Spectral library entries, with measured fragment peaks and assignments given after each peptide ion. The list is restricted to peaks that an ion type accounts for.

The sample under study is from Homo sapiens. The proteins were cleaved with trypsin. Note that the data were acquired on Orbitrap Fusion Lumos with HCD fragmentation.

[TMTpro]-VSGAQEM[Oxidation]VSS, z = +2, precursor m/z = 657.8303
(175.07, 3) y2-H2O
(193.08, 8) y2
(257.12, 3) internal GAQ
(305.21, 6) tag ion
(329.15, 2) internal AQE
(334.14, 5) internal M[Oxidation]VS
(344.16, 4) internal SGAQ
(376.15, 2) internal EM[Oxidation]V
(376.29, 4) a1
(387.13, 5) internal QEM[Oxidation]-H2O
(404.28, 31) b1
(405.14, 11) internal QEM[Oxidation]
(491.32, 12) b2
(530.33, 5) b3-H2O
(548.34, 46) b3
(591.38, 11) a4
(601.36, 3) b4-H2O
(619.37, 100) b4
(625.83, 6) prec-CH4SO 2+
(719.44, 10) a5
(747.43, 73) b5
(848.48, 7) a6
(858.46, 2) b6-H2O
(859.45, 4) b6-NH3
(876.47, 59) b6
(959.51, 12) b7-CH4SO
(1006.49, 2) b7-NH3
(1023.51, 22) b7
Certainty: 99%

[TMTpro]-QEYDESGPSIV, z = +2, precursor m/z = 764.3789
(136.08, 10) immonium Y
(155.08, 5) internal GP
(157.10, 16) internal PS-CO
(167.08, 35) internal PS-H2O
(173.13, 4) internal SI-CO
(185.09, 15) internal PS
(199.07, 2) internal ES-H2O
(201.12, 4) internal SI
(217.08, 2) internal ES
(224.10, 45) internal SGP-H2O
(231.17, 12) y2
(242.11, 11) internal SGP
(245.08, 11) internal DE
(279.10, 7) internal YD
(280.17, 8) internal PSI-H2O
(298.18, 5) internal PSI
(305.21, 3) tag ion
(329.15, 3) internal SGPS
(355.20, 2) internal GPSI
(390.13, 2) internal EYD-H2O
(405.28, 3) a1
(408.14, 4) internal EYD
(415.26, 8) y4
(433.27, 30) b1
(472.28, 2) y5
(534.32, 4) a2
(562.32, 50) b2
(697.39, 7) a3
(707.37, 4) b3-H2O
(725.38, 48) b3
(822.40, 4) b4-H2O
(823.38, 2) b4-NH3
(840.41, 94) b4
(941.45, 14) a5
(951.44, 2) b5-H2O
(969.45, 81) b5
(1028.49, 14) a6
(1038.47, 21) b6-H2O
(1056.48, 83) b6
(1077.48, 3) y10-H2O
(1085.51, 5) a7
(1095.49, 34) y10
(1113.50, 100) b7
(1269.59, 6) a9
(1279.58, 49) b9-H2O
(1297.59, 11) b9
Certainty: 99%